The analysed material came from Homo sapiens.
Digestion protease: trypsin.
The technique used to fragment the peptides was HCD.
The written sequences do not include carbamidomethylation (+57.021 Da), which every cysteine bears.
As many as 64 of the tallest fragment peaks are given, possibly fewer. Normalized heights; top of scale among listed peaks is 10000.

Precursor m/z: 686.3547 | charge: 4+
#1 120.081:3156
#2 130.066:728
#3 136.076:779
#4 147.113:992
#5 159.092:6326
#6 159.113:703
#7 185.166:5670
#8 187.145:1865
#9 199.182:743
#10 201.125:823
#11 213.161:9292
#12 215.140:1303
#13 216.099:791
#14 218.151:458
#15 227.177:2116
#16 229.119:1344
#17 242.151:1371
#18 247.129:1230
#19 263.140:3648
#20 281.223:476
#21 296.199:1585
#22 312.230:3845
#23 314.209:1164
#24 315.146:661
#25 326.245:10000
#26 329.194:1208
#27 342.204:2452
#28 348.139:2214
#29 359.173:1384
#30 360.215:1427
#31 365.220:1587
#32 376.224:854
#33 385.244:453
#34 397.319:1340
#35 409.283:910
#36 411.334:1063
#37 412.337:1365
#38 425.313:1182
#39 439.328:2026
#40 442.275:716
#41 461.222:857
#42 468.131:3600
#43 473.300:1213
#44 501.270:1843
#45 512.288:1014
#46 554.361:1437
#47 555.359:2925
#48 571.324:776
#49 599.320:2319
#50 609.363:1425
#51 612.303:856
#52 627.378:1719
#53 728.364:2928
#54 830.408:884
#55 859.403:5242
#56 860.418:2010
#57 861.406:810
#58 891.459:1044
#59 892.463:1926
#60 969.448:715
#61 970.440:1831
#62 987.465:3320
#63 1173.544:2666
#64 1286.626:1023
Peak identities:
* 120.081 = imm F
* 147.113 = y1
* 159.092 = imm W
* 185.166 = a2
* 187.145 = int. TI-CO
* 201.125 = y2-NH3
* 213.161 = b2
* 215.140 = int. TI
* 216.099 = int. NT
* 218.151 = y2
* 242.151 = int. LQ
* 296.199 = b3-H2O
* 314.209 = b3
* 315.146 = int. WQ
* 359.173 = int. PFN
* 365.220 = y3
* 385.244 = int. VTIA
* 409.283 = b4-H2O
* 512.288 = y4
* 599.320 = y5
* 609.363 = b6-H2O
* 627.378 = b6
* 728.364 = y6
* 859.403 = y7
* 969.448 = y8-H2O
* 970.440 = y8-NH3
* 987.465 = y8
* 1173.544 = y9
* 1286.626 = y10
Putative peptide: IVTIAEPFNTELQLWQMESFFAK, probability 0.99
Modified residues: none
Molecular formula: C129H192N28O36S
Calculated monoisotopic mass: 2741.3775 Da
Share of listed intensity explained: 51%
Backbone bonds with an ion: 13 of 22